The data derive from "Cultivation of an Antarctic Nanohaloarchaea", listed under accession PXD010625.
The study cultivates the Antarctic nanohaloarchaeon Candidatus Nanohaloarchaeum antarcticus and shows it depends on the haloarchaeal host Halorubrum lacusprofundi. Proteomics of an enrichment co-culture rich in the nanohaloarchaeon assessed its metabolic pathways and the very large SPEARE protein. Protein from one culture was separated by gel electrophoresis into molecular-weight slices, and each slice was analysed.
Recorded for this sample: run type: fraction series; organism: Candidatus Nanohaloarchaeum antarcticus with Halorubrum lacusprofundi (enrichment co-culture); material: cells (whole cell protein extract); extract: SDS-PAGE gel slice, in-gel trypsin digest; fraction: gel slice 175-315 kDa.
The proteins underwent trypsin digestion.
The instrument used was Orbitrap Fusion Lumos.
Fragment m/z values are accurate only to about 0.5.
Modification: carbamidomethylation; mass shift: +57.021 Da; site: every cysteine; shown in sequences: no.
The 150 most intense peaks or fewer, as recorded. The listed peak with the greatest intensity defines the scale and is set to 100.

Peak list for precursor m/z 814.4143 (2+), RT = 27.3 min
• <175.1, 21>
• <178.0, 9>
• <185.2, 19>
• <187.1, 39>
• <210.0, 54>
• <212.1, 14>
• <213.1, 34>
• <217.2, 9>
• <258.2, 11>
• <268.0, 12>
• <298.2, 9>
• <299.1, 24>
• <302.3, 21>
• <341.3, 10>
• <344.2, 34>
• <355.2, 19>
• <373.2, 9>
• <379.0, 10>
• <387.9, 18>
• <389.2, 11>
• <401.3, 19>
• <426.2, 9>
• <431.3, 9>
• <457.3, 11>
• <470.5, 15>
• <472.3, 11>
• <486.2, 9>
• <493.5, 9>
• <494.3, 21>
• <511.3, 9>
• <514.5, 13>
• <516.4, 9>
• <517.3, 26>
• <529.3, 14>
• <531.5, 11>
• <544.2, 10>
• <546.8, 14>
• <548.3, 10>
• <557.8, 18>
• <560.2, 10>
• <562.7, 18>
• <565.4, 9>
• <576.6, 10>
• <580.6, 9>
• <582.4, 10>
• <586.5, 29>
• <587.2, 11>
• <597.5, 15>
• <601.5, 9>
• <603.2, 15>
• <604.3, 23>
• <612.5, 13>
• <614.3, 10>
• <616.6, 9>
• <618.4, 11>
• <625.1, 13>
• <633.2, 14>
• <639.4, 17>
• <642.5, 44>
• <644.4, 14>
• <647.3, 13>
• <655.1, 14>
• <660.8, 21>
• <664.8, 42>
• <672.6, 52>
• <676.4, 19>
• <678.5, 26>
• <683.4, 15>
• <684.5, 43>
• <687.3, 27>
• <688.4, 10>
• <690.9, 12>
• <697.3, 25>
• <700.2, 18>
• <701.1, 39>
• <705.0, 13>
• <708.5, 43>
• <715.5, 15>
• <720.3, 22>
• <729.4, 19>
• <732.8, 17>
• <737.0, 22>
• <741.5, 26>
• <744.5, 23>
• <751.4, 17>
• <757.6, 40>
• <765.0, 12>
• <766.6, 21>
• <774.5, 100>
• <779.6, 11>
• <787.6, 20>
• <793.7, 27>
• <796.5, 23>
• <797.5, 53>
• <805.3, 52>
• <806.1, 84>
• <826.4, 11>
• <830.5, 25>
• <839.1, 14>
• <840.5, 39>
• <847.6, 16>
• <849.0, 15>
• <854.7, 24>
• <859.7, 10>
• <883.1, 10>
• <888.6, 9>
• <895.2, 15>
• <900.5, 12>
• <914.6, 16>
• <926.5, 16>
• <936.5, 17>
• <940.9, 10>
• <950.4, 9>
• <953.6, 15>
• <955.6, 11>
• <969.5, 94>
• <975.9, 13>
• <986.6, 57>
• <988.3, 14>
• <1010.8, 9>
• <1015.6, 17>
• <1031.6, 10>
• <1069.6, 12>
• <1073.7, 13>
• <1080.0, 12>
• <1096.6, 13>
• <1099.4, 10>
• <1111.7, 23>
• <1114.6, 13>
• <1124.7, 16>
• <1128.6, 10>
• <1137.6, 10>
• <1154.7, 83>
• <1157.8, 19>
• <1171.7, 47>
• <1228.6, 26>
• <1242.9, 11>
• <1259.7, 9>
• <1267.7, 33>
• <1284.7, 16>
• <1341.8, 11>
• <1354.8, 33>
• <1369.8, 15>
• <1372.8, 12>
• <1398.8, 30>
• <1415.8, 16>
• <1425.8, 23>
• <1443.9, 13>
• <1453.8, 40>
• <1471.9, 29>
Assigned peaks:
  175.1 y1 +R
  517.3 y4 +GRE
  774.5 y6 +QE
  986.6 y8 +PD
  1114.6 y9 +Q
  1171.7 y10 +G
  1284.7 y11 +I
  1415.8 y12 +M
  708.5 y12++
  213.1 b2 +LV
  344.2 b3 +M
  457.3 b4 +I
  514.5 b5 +G
  642.5 b6 +Q
  854.7 b8 +PD
  1111.7 b10 +QE
  1453.8 b13 +GRE
  185.2 a2
  805.3 precursor-H2O++
First choice: LVMIGQPDQEGRER
Certainty: very high
Not ruled out: nothing close
Mods: none
Molecular formula: C67H114N22O23S
Calculated mass: 1626.8148 Da
Share of listed intensity explained: 20%
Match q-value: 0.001
Measured neutral mass: 1626.814 Da